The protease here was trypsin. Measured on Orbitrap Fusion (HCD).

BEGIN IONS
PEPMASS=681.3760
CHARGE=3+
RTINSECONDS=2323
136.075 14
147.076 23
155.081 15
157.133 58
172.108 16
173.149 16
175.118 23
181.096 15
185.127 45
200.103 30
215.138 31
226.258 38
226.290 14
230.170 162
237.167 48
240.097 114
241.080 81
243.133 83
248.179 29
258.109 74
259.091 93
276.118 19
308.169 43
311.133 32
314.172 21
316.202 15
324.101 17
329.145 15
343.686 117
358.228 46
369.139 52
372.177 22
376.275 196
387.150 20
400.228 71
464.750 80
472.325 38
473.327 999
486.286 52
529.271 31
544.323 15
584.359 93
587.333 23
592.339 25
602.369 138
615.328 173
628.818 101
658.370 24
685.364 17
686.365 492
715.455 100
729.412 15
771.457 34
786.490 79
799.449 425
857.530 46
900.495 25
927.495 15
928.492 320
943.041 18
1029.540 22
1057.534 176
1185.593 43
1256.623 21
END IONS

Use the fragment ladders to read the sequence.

Neutral precursor mass: 2041.106 Da, from m/z 681.3760 at charge 3+.

The y series goes from the C-terminus, and its starting value is water plus a proton (19.018):
y1 376.275: +357.257 = K(+229.16)
y2 473.327: +97.052 = P
y3 602.369: +129.042 = E
y4 715.455: +113.086 = L/I
y5 786.490: +71.035 = A
y6 857.530: +71.040 = A
Going from the last y ion to the whole peptide (MH+): 1184.58 = unidentified residues

The b series is read from the N-terminus and starts from a proton (1.007):
b1 358.228: +357.221 = Q with the terminal +229.16
b2 486.286: +128.058 = Q
b3 615.328: +129.042 = E
b4 686.365: +71.037 = A
b5 799.449: +113.084 = L/I
b6 928.492: +129.043 = E
b7 1057.534: +129.042 = E
b8 1185.593: +128.059 = Q
b9 1256.623: +71.030 = A

The assignment is [TMT6plex]-QQEALEEQAALEPK[TMT6plex], and calculation gives its mass as 2041.110 Da. The ladders do not distinguish L from I.

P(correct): 0.99
Assignments:
376.275	y1 +K[TMT6plex]
473.327	y2 +P
237.167	y2(2+)
602.369	y3 +E
715.455	y4 +L
786.490	y5 +A
857.530	y6 +A
358.228	b1 +[TMT6plex]-Q
486.286	b2 +Q
615.328	b3 +E
686.365	b4 +A
799.449	b5 +L
928.492	b6 +E
1057.534	b7 +E
1185.593	b8 +Q
1256.623	b9 +A
584.359	y3-18
587.333	a3
658.370	a4
771.457	a5
900.495	a6
1029.540	a7
157.133	AL-28 internal
172.108	QA-28 internal
185.127	AL internal
200.103	QA internal
215.138	LE-28 internal
240.097	QE-18 internal
241.080	EE-18 internal
243.133	LE internal
258.109	QE internal
259.091	EE internal
311.133	QEA-18 internal
314.172	EAL internal
329.145	QEA internal
369.139	EEQ-18 internal
372.177	LEE internal
387.150	EEQ internal
230.170	cleaved tag